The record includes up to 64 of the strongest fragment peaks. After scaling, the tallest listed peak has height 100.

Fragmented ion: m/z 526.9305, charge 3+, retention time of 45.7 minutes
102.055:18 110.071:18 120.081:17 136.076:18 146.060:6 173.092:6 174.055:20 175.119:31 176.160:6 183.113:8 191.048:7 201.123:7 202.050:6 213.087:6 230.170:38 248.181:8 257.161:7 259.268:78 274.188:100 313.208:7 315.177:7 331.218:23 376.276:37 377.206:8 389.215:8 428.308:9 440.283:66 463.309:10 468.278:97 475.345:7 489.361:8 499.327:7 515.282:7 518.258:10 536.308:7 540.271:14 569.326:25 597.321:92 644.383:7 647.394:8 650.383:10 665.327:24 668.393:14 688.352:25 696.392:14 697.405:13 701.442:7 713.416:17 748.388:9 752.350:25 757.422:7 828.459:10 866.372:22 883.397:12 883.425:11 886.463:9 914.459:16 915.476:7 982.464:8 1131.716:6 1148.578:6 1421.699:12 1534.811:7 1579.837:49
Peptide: (+229.16)-THEVW(+31.99)FEDVR
Est. probability: 90%
Modifications: a TMT 6/10/11-plex tag on the N-terminus and dioxidation on W5
Formula: C68[13C]4H104N17[15N]O22
Precursor mass error: +1.2 ppm
Backbone bonds with an ion: 9 of 9
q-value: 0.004
Measured neutral mass: 1577.770 Da
Fragment ions: 274.19 -> y2; 468.28 -> b2; 597.32 -> b3; 440.28 -> a2; 230.17 -> intact tag; 175.12 -> y1; 569.33 -> a3; 665.33 -> y5; 331.22 -> b1; 866.37 -> y6-NH3; 102.06 -> imm. E; 110.07 -> imm. H; 120.08 -> imm. F; 914.46 -> b5; 668.39 -> a4; 696.39 -> b4; 883.40 -> y6; 518.26 -> y4; 886.46 -> a5; 982.46 -> y7; 389.22 -> y3; 257.16 -> y2-NH3

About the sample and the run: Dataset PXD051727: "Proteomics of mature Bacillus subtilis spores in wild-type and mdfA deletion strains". The sample was taken from Bacillus subtilis PY79. Sample conditions: strain: PY79; material: mature spores; extract: high pH reversed-phase peptide fraction; fraction: 2. Proteins were subjected to digestion with trypsin. Acquisition was done on Orbitrap Fusion.